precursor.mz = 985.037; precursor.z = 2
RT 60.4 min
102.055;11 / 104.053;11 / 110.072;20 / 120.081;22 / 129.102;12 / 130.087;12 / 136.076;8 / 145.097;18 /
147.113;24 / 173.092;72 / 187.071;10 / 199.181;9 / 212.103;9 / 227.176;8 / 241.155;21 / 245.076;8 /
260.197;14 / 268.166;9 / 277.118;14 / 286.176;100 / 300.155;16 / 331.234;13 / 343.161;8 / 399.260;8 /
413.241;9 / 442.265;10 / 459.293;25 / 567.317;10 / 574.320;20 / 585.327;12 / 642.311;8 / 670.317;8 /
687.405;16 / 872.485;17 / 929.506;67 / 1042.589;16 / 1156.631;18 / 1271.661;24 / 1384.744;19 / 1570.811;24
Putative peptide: TALLGELDNLGGQLDQAIK
Estimated confidence: 99%
Mods: none
Elemental formula: C85H145N23O30
Matched intensity: 83%
Bonds covered: 15 of 18
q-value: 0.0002
Measured neutral mass: 1968.059 Da
Order not shown by the fragments: T1-A2, G5-E6, G12-Q13
Explained peaks: immonium E at 102.055; y1-H2O at 129.102; y1-NH3 at 130.087; a2 at 145.097; y1 at 147.113; b2 at 173.092; internal GE at 187.071; internal LL-CO at 199.181; internal LL at 227.176; y2 at 260.197; b3-H2O at 268.166; b3 at 286.176; internal LGE at 300.155; y3 at 331.234; internal LDN at 343.161; b4 at 399.260; internal LLGE at 413.241; y4-NH3 at 442.265; y4 at 459.293; b6-H2O at 567.317; y5 at 574.320; b6 at 585.327; y6 at 687.405; y8 at 872.485; y9 at 929.506; y10 at 1042.589; y11 at 1156.631; y12 at 1271.661; y13 at 1384.744; y15 at 1570.811

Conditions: Species of origin: Macrostomum lignano. The sample: strain: DV1; material: tail tissue; extract: deglycosylated. The protein sample was treated with trypsin for digestion. Instrument used: Q Exactive. Fragmentation used: HCD.